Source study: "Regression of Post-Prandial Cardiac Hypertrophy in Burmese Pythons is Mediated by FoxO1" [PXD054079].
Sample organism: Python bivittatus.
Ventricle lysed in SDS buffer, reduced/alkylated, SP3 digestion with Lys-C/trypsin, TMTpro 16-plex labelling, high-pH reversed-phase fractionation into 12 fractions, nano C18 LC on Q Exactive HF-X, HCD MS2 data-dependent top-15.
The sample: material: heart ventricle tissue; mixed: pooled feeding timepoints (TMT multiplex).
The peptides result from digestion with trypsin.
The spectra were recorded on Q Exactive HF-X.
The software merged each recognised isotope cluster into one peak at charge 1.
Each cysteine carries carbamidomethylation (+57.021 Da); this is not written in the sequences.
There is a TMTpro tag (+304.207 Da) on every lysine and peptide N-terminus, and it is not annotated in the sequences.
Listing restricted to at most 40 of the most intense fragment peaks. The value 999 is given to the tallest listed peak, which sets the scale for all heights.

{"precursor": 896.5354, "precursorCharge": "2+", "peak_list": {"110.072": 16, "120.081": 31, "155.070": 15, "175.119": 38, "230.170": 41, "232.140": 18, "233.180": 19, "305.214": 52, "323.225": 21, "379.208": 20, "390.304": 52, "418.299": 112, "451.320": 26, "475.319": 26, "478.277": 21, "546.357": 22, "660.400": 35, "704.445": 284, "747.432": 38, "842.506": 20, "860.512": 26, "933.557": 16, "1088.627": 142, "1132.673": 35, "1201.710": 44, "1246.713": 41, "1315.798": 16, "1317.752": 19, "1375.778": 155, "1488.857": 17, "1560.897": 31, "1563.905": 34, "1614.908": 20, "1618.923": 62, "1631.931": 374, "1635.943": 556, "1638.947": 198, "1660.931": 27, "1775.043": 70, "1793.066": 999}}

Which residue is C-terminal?
It is arginine (R).

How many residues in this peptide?
It has 14 residues.

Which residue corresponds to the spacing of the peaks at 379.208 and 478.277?
Between the peaks lies a gap of 99.069, matching valine (V), for which the residue mass is 99.068.

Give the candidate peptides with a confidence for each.
1. LGANSLLDLIVFGR (secure, 99%)

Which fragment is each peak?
{"175.12": "y1", "232.14": "y2", "379.21": "y3", "478.28": "y4", "704.45": "y6", "1132.67": "y10", "1246.71": "y11", "1317.75": "y12", "418.30": "b1", "475.32": "b2", "546.36": "b3", "660.40": "b4", "747.43": "b5", "860.51": "b6", "1088.63": "b8", "1201.71": "b9", "842.51": "b6-H2O", "390.30": "a1", "120.08": "F immonium", "305.21": "intact tag"}

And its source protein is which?
Succinate dehydrogenase [ubiquinone] flavoprotein subunit, mitochondrial (LOC103055336, A0A9F2RA87), residues 227 to 240.

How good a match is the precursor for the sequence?
The computed m/z is 896.5362; the error is therefore -0.9 ppm.

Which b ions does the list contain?
b1, b2, b3, b4, b5, b6, b8 and b9.

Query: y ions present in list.
y1, y2, y3, y4, y6, y10, y11 and y12.